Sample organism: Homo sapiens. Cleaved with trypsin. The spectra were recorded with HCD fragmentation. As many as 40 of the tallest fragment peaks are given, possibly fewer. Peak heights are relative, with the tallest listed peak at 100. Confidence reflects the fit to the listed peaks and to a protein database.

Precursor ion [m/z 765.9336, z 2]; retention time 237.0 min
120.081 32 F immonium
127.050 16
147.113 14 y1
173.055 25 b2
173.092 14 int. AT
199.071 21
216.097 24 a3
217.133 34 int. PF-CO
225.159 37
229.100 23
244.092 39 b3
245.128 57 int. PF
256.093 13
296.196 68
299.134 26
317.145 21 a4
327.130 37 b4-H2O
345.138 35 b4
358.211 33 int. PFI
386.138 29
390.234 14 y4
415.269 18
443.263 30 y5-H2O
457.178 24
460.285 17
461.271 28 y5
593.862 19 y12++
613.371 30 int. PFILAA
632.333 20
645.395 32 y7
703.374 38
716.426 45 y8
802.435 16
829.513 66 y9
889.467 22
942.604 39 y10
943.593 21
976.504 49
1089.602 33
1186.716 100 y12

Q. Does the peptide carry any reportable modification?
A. Yes, as follows: deamidation on N1.

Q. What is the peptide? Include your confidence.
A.
1) N[Deamidated]GATPFILAAIAGSVK - 99%

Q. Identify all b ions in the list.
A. b2, b3 and b4.

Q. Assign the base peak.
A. m/z 1186.716 is identified as y12, representing the last 12 residues (PFILAAIAGSVK), charge 1+.

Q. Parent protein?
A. 2-5A-dependent ribonuclease (RNASEL, Q05823), residues 91 to 106.